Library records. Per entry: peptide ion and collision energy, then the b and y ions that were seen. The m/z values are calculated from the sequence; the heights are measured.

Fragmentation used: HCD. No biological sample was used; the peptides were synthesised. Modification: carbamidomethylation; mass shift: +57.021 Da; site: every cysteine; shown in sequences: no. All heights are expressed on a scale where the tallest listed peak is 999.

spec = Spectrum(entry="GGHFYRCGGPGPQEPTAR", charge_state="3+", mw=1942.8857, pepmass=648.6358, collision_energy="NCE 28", ions=[(175.12, 54, "y1"), (222.63, 10, "y4(2+)"), (246.16, 9, "y2"), (252.11, 402, "b3"), (359.67, 38, "b6(2+)"), (399.18, 124, "b4"), (399.71, 208, "y7(2+)"), (428.22, 11, "y8(2+)"), (439.69, 35, "b7(2+)"), (444.26, 312, "y4"), (468.20, 23, "b8(2+)"), (476.75, 293, "y9(2+)"), (496.71, 161, "b9(2+)"), (505.26, 44, "y10(2+)"), (545.24, 73, "b10(2+)"), (562.24, 36, "b5"), (573.30, 128, "y5"), (573.75, 252, "b11(2+)"), (613.78, 8, "y12(2+)"), (622.27, 30, "b12(2+)"), (686.30, 105, "b13(2+)"), (691.83, 149, "y13(2+)"), (701.36, 69, "y6"), (718.34, 10, "b6"), (750.83, 179, "b14(2+)"), (773.36, 662, "y14(2+)"), (798.41, 211, "y7"), (846.90, 999, "y15(2+)"), (849.88, 10, "b16(2+)"), (855.43, 151, "y8"), (878.37, 8, "b7"), (885.39, 8, "b17(2+)"), (915.43, 23, "y16(2+)"), (935.39, 33, "b8"), (952.48, 74, "y9"), (992.42, 213, "b9"), (1009.51, 11, "y10"), (1066.53, 21, "y11"), (1146.49, 90, "b11"), (1226.56, 10, "y12")])

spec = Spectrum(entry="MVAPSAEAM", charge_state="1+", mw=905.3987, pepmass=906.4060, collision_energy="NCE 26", ions=[(150.06, 3, "y1"), (221.10, 11, "y2"), (231.12, 19, "b2"), (302.15, 41, "b3"), (350.14, 8, "y3"), (399.21, 10, "b4"), (421.18, 16, "y4"), (486.24, 34, "b5"), (508.21, 9, "y5"), (557.28, 87, "b6"), (605.26, 999, "y6"), (676.30, 346, "y7"), (686.32, 183, "b7"), (757.35, 142, "b8"), (775.37, 6, "y8")])

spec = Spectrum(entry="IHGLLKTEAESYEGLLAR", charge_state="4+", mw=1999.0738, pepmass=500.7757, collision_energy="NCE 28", ions=[(175.12, 134, "y1"), (180.12, 53, "y3(2+)"), (236.67, 43, "y4(2+)"), (246.16, 400, "y2"), (251.15, 234, "b2"), (265.18, 18, "y5(2+)"), (308.17, 46, "b3"), (359.24, 905, "y3"), (393.88, 32, "b11(3+)"), (411.23, 23, "y7(2+)"), (421.26, 58, "b4"), (472.32, 160, "y4"), (482.28, 32, "b9(2+)"), (491.25, 20, "b13(3+)"), (529.35, 999, "y5"), (534.34, 109, "b5"), (546.81, 105, "b10(2+)"), (590.32, 475, "b11(2+)"), (609.33, 18, "b17(3+)"), (658.39, 310, "y6"), (671.85, 196, "b12(2+)"), (736.38, 60, "b13(2+)"), (764.89, 260, "b14(2+)"), (821.43, 28, "b15(2+)"), (821.45, 28, "y7"), (892.53, 29, "b8"), (1092.60, 51, "b10"), (1179.64, 53, "b11")])

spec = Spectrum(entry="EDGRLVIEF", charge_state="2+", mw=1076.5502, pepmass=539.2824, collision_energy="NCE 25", ions=[(166.09, 999, "y1"), (245.08, 31, "b2"), (295.13, 199, "y2"), (335.68, 61, "b6(2+)"), (392.22, 64, "b7(2+)"), (456.74, 134, "b8(2+)"), (670.35, 351, "b6"), (783.44, 779, "b7"), (912.48, 724, "b8")])

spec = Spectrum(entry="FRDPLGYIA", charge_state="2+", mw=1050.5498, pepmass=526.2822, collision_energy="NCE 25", ions=[(203.14, 170, "y2"), (304.18, 6, "b2"), (315.17, 5, "b5(2+)"), (343.68, 6, "b6(2+)"), (366.20, 4, "y3"), (419.20, 10, "b3"), (423.22, 3, "y4"), (425.22, 221, "b7(2+)"), (481.76, 70, "b8(2+)"), (629.34, 50, "b5"), (686.36, 127, "b6"), (849.43, 999, "b7"), (962.51, 37, "b8")])

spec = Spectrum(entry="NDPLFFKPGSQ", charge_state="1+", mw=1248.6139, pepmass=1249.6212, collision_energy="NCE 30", ions=[(147.08, 104, "y1"), (230.08, 96, "b2"), (234.11, 37, "y2"), (291.13, 19, "y3"), (327.13, 388, "b3"), (388.18, 796, "y4"), (440.21, 616, "b4"), (516.28, 807, "y5"), (587.28, 999, "b5"), (663.35, 281, "y6"), (734.35, 700, "b6"), (810.41, 180, "y7"), (862.45, 57, "b7"), (959.50, 74, "b8"), (1016.52, 26, "b9"), (1020.55, 712, "y9"), (1103.55, 41, "b10")])

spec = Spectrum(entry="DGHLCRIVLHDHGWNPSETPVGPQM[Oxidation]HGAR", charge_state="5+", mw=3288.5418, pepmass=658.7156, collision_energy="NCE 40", ions=[(173.06, 31, "b2"), (175.12, 539, "y1"), (212.10, 122, "b4(2+)"), (220.62, 110, "y4(2+)"), (239.11, 33, "y6(3+)"), (246.16, 116, "y2"), (294.14, 26, "y5(2+)"), (303.18, 623, "y3"), (310.11, 999, "b3"), (355.85, 65, "y10(3+)"), (370.17, 401, "b6(2+)"), (406.70, 354, "y7(2+)"), (423.20, 253, "b4"), (426.71, 344, "b7(2+)"), (435.21, 746, "y8(2+)"), (440.24, 819, "y4"), (476.25, 386, "b8(2+)"), (484.74, 186, "y9(2+)"), (485.24, 318, "b12(3+)"), (493.91, 40, "y14(3+)"), (504.25, 244, "b13(3+)"), (532.79, 121, "b9(2+)"), (533.27, 392, "y10(2+)"), (566.28, 173, "b14(3+)"), (583.23, 77, "b5"), (583.79, 49, "y11(2+)"), (587.27, 259, "y5"), (601.32, 235, "b10(2+)"), (604.29, 430, "b15(3+)"), (636.64, 42, "b16(3+)"), (648.31, 51, "y12(2+)"), (658.83, 626, "b11(2+)"), (715.33, 143, "y6"), (727.36, 208, "b12(2+)"), (739.33, 167, "b6"), (755.87, 371, "b13(2+)"), (812.38, 216, "y7"), (813.39, 97, "y22(3+)"), (848.91, 150, "b14(2+)"), (852.41, 128, "b7"), (869.40, 527, "y8"), (905.93, 457, "b15(2+)"), (951.48, 261, "b8"), (968.47, 92, "y9"), (1064.57, 252, "b9"), (1201.63, 247, "b10"), (1316.65, 328, "b11")])

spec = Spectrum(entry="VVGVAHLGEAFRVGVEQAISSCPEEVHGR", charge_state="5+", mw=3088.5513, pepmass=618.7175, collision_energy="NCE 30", ions=[(175.12, 107, "y1"), (199.14, 370, "b2"), (232.14, 147, "y2"), (256.17, 52, "b3"), (369.20, 153, "y3"), (412.21, 700, "y7(2+)"), (468.27, 141, "y4"), (492.22, 206, "y8(2+)"), (535.74, 114, "y9(2+)"), (579.25, 324, "y10(2+)"), (597.31, 187, "y5"), (635.80, 128, "y11(2+)"), (671.31, 105, "y12(2+)"), (726.35, 117, "y6"), (746.43, 69, "b15(2+)"), (805.39, 149, "y22(3+)"), (810.95, 211, "b16(2+)"), (823.41, 999, "y7"), (874.98, 202, "b17(2+)"), (910.49, 264, "b18(2+)"), (983.44, 84, "y8"), (1070.47, 72, "y9"), (1157.50, 165, "y10")])

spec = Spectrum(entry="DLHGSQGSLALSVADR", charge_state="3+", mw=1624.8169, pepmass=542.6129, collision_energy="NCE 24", ions=[(175.12, 49, "y1"), (229.12, 3, "b2"), (230.63, 6, "y4(2+)"), (274.15, 18, "y5(2+)"), (290.15, 45, "y2"), (330.69, 93, "y6(2+)"), (361.18, 243, "y3"), (366.18, 4, "b3"), (366.21, 11, "y7(2+)"), (391.68, 71, "b8(2+)"), (422.75, 15, "y8(2+)"), (448.22, 178, "b9(2+)"), (460.25, 288, "y4"), (483.74, 300, "b10(2+)"), (540.28, 57, "b11(2+)"), (547.28, 999, "y5"), (583.79, 58, "b12(2+)"), (638.29, 19, "b6"), (660.37, 519, "y6"), (695.31, 32, "b7"), (699.36, 6, "y14(2+)"), (731.40, 314, "y7"), (782.34, 210, "b8"), (844.49, 44, "y8"), (895.43, 187, "b9"), (966.46, 393, "b10"), (1079.55, 21, "b11"), (1166.58, 5, "b12")])

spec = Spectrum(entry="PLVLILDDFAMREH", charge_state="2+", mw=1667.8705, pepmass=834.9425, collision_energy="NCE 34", ions=[(156.08, 974, "y1"), (211.14, 999, "b2"), (310.21, 680, "b3"), (423.30, 365, "b4"), (536.38, 184, "b5"), (572.26, 102, "y4"), (790.37, 329, "y6"), (905.39, 259, "y7"), (1020.42, 302, "y8"), (1133.50, 614, "y9"), (1246.59, 546, "y10"), (1359.67, 324, "y11"), (1458.74, 139, "y12")])

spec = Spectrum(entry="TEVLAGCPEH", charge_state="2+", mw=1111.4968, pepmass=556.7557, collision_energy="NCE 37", ions=[(156.08, 431, "y1"), (231.10, 999, "b2"), (285.12, 53, "y2"), (330.17, 200, "b3"), (382.17, 664, "y3"), (392.18, 2, "y7(2+)"), (443.25, 12, "b4"), (514.29, 3, "b5"), (542.20, 57, "y4"), (599.22, 145, "y5"), (670.26, 229, "y6"), (783.35, 124, "y7"), (882.41, 53, "y8")])

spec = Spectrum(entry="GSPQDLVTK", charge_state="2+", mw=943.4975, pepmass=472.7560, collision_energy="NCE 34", ions=[(145.06, 136, "b2"), (147.11, 179, "y1"), (248.16, 281, "y2"), (347.23, 75, "y3"), (352.20, 2, "y6(2+)"), (400.73, 999, "y7(2+)"), (444.25, 7, "y8(2+)"), (460.31, 90, "y4"), (575.34, 238, "y5"), (703.40, 286, "y6"), (800.45, 226, "y7")])